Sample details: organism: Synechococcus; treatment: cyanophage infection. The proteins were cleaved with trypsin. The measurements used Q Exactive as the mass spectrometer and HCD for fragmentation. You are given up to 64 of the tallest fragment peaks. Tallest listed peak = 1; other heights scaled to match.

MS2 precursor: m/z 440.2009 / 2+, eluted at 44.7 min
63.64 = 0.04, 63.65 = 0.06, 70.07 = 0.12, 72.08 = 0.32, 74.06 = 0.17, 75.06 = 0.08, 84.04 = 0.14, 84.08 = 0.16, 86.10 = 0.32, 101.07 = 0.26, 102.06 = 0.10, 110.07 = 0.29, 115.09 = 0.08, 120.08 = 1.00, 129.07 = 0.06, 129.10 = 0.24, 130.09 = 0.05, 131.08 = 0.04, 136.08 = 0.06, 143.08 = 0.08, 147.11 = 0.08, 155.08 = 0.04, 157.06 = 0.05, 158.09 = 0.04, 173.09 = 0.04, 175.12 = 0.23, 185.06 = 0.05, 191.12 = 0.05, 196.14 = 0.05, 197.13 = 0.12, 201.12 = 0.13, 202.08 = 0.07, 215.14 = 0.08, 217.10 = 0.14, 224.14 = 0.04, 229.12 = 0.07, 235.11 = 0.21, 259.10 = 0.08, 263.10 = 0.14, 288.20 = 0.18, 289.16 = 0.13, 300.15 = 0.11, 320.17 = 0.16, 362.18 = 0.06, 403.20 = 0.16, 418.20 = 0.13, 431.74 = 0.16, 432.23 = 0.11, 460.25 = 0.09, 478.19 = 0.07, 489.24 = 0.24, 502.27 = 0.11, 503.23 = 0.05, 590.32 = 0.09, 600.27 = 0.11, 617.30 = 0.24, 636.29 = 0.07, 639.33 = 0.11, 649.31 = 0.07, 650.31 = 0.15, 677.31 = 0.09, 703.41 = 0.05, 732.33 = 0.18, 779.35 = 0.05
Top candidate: FDQAENR (prob. 0.99)
Modifications: none; Elemental formula: C36H54N12O14; Error: -1.1 ppm; Explained intensity: 39%; Bonds covered: 6 of 6; Observed mass: 878.387 Da
Labelled peaks: y1 (175.12) | y2 (289.16) | y3 (418.20) | y4 (489.24) | y5 (617.30) | y6 (732.33) | b2 (263.10) | y1-NH3 (158.09) | y5-NH3 (600.27) | y5-H2O++ (300.15) | a2 (235.11) | imm. E-H2O (84.04) | imm. Q (101.07) | imm. E (102.06) | imm. F (120.08)